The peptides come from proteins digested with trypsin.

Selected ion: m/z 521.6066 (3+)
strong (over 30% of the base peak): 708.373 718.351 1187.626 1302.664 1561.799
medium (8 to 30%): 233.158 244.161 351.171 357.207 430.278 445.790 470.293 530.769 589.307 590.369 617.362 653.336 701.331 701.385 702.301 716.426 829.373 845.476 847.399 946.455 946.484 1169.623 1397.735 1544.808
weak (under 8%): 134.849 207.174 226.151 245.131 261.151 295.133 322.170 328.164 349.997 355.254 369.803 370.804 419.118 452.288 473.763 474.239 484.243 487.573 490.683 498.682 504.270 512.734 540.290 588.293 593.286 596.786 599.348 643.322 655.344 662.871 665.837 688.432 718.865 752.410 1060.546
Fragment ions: 233.16 a2+, 244.16 y2+, 351.17 y6-NH3++, 419.12 int. EEC[Carbamidomethyl], 470.29 int. IDKI, 504.27 b4+, 589.31 y5+, 599.35 b5-H2O+, 617.36 b5+, 643.32 y11-NH3++, 688.43 a6+, 701.33 y6-NH3+, 708.37 y12++, 716.43 b6+, 718.35 y6+, 829.37 y7-H2O+, 845.48 b7+, 847.40 y7+, 946.46 y8+, 1169.62 y10-H2O+, 1187.63 y10+, 1302.66 y11+, 1397.74 y12-H2O+
Match: FIDKIVEEC[Carbamidomethyl]GKPK (almost certain, 99%)
Theoretical neutral mass: 1561.8174 Da | Error: -12.4 ppm | Bond coverage: 9 of 12 | Measured neutral mass: 1561.798 Da | Residues whose order the peaks leave open: C9-K11, P12-K13